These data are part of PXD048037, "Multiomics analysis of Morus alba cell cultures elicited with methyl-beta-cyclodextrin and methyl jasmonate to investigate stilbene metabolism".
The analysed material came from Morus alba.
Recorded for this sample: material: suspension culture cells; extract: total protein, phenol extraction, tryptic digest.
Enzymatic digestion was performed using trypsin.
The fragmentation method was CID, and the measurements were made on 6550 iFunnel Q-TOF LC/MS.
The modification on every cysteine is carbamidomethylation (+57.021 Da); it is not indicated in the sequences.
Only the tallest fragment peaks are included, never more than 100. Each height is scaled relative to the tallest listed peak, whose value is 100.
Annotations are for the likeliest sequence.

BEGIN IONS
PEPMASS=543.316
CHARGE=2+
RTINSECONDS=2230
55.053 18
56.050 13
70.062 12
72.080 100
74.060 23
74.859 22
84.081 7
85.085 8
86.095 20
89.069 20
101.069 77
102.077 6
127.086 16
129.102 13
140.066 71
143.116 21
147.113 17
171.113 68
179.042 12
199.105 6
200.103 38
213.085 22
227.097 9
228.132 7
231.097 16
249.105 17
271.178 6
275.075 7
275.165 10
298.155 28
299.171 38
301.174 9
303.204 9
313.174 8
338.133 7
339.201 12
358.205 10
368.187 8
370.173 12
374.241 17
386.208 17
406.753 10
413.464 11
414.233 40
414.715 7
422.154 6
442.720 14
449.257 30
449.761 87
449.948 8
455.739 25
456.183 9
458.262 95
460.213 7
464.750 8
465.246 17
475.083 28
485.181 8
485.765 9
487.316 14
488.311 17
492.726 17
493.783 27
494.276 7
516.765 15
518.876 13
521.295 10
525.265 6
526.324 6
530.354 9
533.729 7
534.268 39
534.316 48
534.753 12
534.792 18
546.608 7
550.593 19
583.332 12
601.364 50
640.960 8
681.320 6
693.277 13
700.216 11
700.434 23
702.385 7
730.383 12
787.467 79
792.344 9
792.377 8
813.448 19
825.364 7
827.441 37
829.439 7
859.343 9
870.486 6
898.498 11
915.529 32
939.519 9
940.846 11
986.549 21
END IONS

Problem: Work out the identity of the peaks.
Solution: 72.080 (immonium V); 84.081 (immonium K-NH3); 86.095 (immonium L/I); 101.069 (immonium Q); 129.102 (y1-H2O); 143.116 (a2); 147.113 (y1); 171.113 (b2); 200.103 (internal-AQ); 228.132 (internal-NL); 271.178 (a3); 299.171 (b3); 303.204 (y3); 358.205 (a4); 368.187 (b4-H2O); 374.241 (y4); 386.208 (b4); 414.233 (internal-SVNL); 449.257 (y9-H2O++); 449.761 (y9-NH3++); 458.262 (y9++); 487.316 (y5); 493.783 (y10++); 534.316 (p-H2O++); 601.364 (y6); 700.434 (y7); 787.467 (y8); 898.498 (y9-NH3); 915.529 (y9); 939.519 (b10); 986.549 (y10)

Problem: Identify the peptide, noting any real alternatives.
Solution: VAQSVNLAGVK
Reliability: firm, 99%
Close rivals: none found

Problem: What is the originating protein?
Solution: 4-hydroxy-tetrahydrodipicolinate synthase (L484_022449, W9QS36, Morus notabilis), residues 212 to 222.

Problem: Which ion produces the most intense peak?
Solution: You are looking at immonium V at m/z 72.080, which corresponds to the immonium ion of valine.

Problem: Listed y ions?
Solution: y1, y3, y4, y5, y6, y7, y8, y9 and y10.

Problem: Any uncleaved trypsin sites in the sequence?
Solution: The peptide contains none.